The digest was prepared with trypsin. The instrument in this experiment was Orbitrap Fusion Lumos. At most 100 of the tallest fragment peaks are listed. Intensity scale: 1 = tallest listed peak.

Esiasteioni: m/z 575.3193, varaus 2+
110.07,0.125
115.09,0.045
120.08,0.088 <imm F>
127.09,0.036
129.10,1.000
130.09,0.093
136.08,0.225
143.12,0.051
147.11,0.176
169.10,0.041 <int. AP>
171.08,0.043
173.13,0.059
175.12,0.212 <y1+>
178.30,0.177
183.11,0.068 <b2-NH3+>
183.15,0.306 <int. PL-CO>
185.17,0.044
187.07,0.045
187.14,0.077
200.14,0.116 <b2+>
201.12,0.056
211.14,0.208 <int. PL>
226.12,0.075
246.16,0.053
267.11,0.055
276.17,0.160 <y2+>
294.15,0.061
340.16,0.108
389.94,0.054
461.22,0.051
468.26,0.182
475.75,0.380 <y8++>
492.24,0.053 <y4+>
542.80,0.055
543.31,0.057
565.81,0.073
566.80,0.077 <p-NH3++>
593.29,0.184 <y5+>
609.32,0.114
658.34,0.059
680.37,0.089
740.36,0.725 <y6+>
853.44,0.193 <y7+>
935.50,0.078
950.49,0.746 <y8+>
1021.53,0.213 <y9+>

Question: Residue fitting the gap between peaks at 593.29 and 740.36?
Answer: Here the gap is 147.07, a match for phenylalanine (F) with its residue mass of 147.07.

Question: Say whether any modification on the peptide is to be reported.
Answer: No, there is none to report.

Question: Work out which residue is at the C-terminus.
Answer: Residue: arginine (R).

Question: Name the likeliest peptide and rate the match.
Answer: KAPLFTSETR [99%]

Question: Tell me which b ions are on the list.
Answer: b2.

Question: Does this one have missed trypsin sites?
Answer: Uncut after K1; total 1.

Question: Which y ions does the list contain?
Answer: y1, y2, y4, y5, y6, y7, y8 and y9.